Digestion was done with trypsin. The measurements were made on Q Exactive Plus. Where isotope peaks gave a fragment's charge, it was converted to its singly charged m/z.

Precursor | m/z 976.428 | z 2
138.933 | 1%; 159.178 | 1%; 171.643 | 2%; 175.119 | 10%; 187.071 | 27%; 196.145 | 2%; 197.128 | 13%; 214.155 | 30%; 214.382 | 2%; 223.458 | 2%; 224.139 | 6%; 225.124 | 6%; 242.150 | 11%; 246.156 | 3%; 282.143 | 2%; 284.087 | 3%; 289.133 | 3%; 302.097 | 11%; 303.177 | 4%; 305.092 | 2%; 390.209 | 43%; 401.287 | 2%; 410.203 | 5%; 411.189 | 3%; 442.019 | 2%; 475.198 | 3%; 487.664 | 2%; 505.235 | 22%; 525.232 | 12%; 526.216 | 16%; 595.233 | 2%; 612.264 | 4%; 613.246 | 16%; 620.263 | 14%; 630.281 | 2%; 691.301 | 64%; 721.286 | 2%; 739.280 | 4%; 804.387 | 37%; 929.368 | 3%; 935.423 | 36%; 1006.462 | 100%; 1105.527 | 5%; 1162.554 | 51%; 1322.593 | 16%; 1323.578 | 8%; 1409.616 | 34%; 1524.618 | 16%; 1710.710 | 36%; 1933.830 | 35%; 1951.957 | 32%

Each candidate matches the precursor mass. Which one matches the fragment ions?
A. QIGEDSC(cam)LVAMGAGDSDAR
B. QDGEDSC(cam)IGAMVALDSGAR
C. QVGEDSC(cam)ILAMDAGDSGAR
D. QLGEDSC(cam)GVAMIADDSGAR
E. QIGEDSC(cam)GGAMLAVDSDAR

The answer is D, QLGEDSC(cam)GVAMIADDSGAR.

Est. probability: 99%
Fragment assignments: 175.119 -> y1, 246.156 -> y2, 303.177 -> y3, 390.209 -> y4, 505.235 -> y5, 620.263 -> y6, 691.301 -> y7, 804.387 -> y8, 935.423 -> y9, 1006.462 -> y10, 1105.527 -> y11, 1162.554 -> y12, 1322.593 -> y13, 1409.616 -> y14, 1710.710 -> y17, 242.150 -> b2, 224.139 -> b2-H2O, 225.124 -> b2-NH3, 282.143 -> b3-NH3, 410.203 -> b4-H2O, 411.189 -> b4-NH3, 525.232 -> b5-H2O, 526.216 -> b5-NH3, 612.264 -> b6-H2O, 613.246 -> b6-NH3, 929.368 -> b9-NH3, 214.155 -> a2, 187.071 -> internal GE, 284.087 -> internal GED-H2O, 302.097 -> internal GED, 305.092 -> internal SC(cam)G